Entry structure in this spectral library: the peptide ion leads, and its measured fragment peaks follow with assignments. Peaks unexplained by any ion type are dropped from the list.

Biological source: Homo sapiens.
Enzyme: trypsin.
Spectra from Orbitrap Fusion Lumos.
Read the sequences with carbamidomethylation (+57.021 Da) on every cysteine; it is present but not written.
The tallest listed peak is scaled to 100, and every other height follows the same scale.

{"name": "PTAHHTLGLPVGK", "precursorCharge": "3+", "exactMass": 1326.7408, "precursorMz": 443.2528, "peaks": [[129.102, 100, "y1-H2O+"], [130.086, 34, "y1-NH3+"], [147.112, 41, "y1+"], [169.133, 24, "int PV-CO"], [171.112, 24, "a2+"], [186.123, 16, "y2-H2O+"], [187.144, 39, "int TL-CO"], [197.128, 32, "int PV"], [199.107, 13, "b2+"], [204.134, 77, "y2+"], [215.138, 29, "int TL"], [254.149, 11, "int PVG"], [303.203, 14, "y3+"], [310.149, 11, "int TAH"], [323.158, 11, "b6++"], [379.208, 13, "a4+"], [400.255, 71, "y4+"], [407.204, 17, "b4+"], [408.207, 28, "b8++"], [464.753, 19, "b9++"], [529.807, 12, "y10++"], [570.362, 20, "y6+"], [606.840, 11, "y12-H2O++"], [607.347, 15, "y12-NH3++"], [615.850, 12, "y12++"], [683.445, 19, "y7+"], [784.487, 17, "y8+"], [815.416, 39, "b8+"], [903.537, 13, "y9-H2O+"], [910.489, 12, "b9-H2O+"], [921.548, 21, "y9+"], [928.504, 18, "b9+"]]}
Conf.: high

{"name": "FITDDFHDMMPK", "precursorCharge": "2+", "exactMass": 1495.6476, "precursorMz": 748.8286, "peaks": [[129.102, 25, "y1-H2O+"], [130.086, 14, "y1-NH3+"], [147.112, 17, "y1+"], [226.155, 8, "y2-H2O+"], [233.164, 100, "a2+"], [244.165, 53, "y2+"], [261.159, 24, "b2+"], [384.131, 9, "int HDM"], [400.159, 8, "int DFH"], [618.755, 19, "y10++"], [621.274, 14, "y5+"], [758.332, 12, "y6+"], [905.402, 15, "y7+"], [1135.455, 14, "y9+"], [1236.502, 60, "y10+"]]}
Conf.: high

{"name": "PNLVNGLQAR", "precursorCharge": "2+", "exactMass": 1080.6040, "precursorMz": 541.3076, "peaks": [[175.118, 31, "y1+"], [184.107, 11, "a2+"], [212.102, 100, "b2+"], [299.172, 14, "int GLQ"], [325.186, 52, "b3+"], [396.262, 8, "a4+"], [424.254, 11, "b4+"], [487.296, 11, "y4+"], [532.791, 8, "prec-NH3++"], [544.318, 28, "y5+"], [658.362, 99, "y6+"], [757.430, 86, "y7+"], [870.513, 67, "y8+"], [984.557, 53, "y9+"]]}
Conf.: high